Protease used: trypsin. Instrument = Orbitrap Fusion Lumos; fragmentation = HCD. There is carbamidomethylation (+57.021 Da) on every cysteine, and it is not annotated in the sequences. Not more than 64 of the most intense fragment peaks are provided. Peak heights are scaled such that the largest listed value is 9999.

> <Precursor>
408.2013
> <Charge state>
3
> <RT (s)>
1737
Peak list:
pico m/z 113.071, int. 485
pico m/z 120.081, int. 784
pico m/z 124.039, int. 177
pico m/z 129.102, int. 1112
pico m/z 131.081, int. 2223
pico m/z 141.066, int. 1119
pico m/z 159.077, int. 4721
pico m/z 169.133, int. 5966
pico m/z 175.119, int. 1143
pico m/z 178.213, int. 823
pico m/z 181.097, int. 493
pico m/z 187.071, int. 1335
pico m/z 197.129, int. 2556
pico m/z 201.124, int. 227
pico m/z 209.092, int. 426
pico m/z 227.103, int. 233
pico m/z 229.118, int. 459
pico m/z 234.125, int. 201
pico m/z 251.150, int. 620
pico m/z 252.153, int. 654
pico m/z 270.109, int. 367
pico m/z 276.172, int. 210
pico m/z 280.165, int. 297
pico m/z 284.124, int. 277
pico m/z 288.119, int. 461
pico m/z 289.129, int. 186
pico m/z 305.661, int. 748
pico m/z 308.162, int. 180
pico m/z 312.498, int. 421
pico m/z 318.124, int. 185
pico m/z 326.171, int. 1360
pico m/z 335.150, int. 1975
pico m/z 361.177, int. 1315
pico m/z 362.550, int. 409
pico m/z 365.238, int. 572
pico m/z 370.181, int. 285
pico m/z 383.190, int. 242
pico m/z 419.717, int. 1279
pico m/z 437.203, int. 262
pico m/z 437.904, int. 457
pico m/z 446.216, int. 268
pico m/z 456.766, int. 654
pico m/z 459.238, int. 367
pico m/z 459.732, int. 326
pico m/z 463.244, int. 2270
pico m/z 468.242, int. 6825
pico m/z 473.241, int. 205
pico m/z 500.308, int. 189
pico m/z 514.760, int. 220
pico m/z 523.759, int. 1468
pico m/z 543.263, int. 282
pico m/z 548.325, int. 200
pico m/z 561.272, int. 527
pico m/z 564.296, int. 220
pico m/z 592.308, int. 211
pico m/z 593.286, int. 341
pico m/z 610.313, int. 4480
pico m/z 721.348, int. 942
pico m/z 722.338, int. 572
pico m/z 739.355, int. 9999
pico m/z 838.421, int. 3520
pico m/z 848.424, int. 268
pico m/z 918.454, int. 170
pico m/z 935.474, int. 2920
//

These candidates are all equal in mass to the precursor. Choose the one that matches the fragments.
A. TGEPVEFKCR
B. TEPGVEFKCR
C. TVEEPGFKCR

Option A.

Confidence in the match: confident
Ion assignments:
| m/z | ion |
|---|---|
| 120.08 | imm(F) |
| 131.08 | a2 |
| 141.07 | b2-H2O |
| 159.08 | b2 |
| 169.13 | internal PV-CO |
| 175.12 | y1 |
| 187.07 | internal GE |
| 197.13 | internal PV |
| 201.12 | internal VE-CO |
| 209.09 | internal EP-H2O |
| 227.10 | internal EP |
| 229.12 | internal VE |
| 270.11 | b3-H2O |
| 276.17 | internal FK |
| 284.12 | internal GEP |
| 288.12 | b3 |
| 305.66 | y4^2+ |
| 308.16 | internal EPV-H2O |
| 312.50 | y7^3+ |
| 318.12 | y2-NH3 |
| 326.17 | internal EPV |
| 335.15 | y2 |
| 361.18 | y5-H2O^2+ |
| 370.18 | y5^2+ |
| 383.19 | internal GEPV |
| 419.72 | y6^2+ |
| 446.22 | y3-NH3 |
| 459.24 | y7-H2O^2+ |
| 459.73 | y7-NH3^2+ |
| 463.24 | y3 |
| 468.24 | y7^2+ |
| 473.24 | internal PVEF |
| 523.76 | y8-H2O^2+ |
| 561.27 | y9^2+ |
| 593.29 | y4-NH3 |
| 610.31 | y4 |
| 721.35 | y5-H2O |
| 739.36 | y5 |
| 838.42 | y6 |
| 918.45 | y7-NH3 |
| 935.47 | y7 |